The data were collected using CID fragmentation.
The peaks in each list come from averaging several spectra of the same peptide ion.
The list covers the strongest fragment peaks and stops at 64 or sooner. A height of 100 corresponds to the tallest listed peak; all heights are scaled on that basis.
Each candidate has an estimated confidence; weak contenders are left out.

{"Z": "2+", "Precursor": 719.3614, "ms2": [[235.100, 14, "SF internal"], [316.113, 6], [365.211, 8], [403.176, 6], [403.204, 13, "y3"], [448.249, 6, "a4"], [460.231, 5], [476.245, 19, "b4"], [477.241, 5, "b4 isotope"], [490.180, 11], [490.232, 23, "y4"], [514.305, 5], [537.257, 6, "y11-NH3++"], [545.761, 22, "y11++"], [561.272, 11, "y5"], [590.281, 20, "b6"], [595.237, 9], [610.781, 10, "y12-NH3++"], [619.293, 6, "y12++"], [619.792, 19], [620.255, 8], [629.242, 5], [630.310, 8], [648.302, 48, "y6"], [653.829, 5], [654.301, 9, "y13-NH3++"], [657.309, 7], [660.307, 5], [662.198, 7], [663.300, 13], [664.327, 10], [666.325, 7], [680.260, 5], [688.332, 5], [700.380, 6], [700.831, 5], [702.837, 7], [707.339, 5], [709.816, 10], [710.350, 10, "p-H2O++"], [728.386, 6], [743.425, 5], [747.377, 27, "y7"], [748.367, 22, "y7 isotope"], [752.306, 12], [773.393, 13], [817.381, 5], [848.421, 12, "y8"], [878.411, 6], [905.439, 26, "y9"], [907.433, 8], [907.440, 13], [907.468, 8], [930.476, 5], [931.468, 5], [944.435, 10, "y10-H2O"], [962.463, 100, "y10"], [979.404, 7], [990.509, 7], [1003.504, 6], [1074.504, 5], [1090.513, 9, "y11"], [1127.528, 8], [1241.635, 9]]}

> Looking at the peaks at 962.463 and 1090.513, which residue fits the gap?
The match is glutamine (Q): gap 128.050, residue mass 128.059.

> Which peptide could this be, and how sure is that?
#1 LSFQGGTVSASPMR (0.99)

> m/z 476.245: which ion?
m/z 476.245 corresponds to b4, i.e. the first 4 residues (LSFQ), charge 1+.

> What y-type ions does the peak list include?
y3, y4, y5, y6, y7, y8, y9, y10, y11 and y12.

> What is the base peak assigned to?
The peak at m/z 962.463 is the ion y10, which here means the last 10 residues (GGTVSASPMR), charge 1+.